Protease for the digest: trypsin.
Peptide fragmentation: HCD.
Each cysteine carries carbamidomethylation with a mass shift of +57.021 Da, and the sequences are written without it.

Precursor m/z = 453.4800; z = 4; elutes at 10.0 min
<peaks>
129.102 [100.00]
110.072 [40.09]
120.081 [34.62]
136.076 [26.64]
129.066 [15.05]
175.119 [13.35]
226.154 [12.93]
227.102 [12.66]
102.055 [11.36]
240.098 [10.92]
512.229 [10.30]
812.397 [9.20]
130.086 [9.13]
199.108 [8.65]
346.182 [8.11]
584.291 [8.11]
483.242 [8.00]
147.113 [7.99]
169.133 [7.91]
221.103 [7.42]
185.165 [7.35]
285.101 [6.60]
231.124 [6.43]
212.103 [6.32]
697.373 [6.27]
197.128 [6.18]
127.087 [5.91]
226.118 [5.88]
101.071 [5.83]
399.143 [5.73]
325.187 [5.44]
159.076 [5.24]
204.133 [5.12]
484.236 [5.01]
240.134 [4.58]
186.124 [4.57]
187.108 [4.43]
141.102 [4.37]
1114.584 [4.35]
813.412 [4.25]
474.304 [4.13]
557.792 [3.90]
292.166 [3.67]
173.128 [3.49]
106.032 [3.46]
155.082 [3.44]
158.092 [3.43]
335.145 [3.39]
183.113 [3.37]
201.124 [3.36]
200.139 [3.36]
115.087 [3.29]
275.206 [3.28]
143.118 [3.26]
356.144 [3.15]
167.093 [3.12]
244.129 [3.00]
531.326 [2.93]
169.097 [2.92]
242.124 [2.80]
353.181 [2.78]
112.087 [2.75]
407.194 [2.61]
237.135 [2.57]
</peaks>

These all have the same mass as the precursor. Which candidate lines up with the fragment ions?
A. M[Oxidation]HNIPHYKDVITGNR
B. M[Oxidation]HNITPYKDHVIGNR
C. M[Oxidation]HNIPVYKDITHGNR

C

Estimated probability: 0.99
Matched peaks: 110.072: imm H, 112.087: imm R-NH3, 136.076: imm Y, 158.092: y1-NH3+, 175.119: y1+, 221.103: b2-CH4SO+, 242.124: y4++, 285.101: b2+, 325.187: internal NIP, 335.145: b3-CH4SO+, 346.182: y3+, 399.143: b3+, 407.194: internal YKD, 483.242: y4+, 484.236: a4+, 512.229: b4+, 584.291: y5+, 697.373: y6+, 812.397: y7+